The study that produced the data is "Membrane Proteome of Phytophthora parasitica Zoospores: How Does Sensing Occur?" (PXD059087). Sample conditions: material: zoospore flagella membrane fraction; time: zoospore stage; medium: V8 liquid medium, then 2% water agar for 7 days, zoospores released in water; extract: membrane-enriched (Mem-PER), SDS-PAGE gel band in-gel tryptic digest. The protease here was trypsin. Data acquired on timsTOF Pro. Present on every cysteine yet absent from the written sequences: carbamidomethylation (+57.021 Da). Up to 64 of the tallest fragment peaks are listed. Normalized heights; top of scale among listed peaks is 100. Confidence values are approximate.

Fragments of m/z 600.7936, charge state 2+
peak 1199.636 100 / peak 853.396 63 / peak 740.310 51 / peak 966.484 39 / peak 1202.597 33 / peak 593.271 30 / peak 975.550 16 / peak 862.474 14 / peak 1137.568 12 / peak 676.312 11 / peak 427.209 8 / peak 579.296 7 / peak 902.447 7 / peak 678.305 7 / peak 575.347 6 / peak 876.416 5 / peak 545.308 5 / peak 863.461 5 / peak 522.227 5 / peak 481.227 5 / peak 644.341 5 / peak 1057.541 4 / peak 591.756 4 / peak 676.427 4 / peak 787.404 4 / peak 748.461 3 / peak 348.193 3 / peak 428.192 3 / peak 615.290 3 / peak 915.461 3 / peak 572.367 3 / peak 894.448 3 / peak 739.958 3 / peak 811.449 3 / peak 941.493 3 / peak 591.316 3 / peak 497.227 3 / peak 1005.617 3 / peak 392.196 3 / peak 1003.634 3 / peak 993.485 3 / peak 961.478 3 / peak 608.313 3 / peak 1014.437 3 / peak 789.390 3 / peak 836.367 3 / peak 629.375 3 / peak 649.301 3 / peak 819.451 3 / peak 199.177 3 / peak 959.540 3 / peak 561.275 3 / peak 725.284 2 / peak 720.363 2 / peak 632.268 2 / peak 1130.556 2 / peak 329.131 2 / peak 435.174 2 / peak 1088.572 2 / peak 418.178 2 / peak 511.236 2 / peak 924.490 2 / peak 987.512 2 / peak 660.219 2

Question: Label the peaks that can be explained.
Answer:
- 522.227: y4
- 593.271: y5
- 740.310: y6
- 853.396: y7
- 966.484: y8
- 348.193: b3
- 608.313: b5
- 894.448: b8
- 418.178: y3-NH3
- 676.312: y6-CH4SO
- 789.390: y7-CH4SO
- 836.367: y7-NH3
- 876.416: b8-H2O

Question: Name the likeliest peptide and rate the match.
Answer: AYLLM[Oxidation]ASQCK [high, 99%]

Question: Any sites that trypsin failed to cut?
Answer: The peptide contains none.

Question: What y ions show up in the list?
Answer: y4, y5, y6, y7 and y8.

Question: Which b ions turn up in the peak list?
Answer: b3, b5 and b8.

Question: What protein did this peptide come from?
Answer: Adenylyl cyclase-associated protein (AM587_10001913, A0A0W8CNK9), residues 93 to 102 (shared; other genes: 2).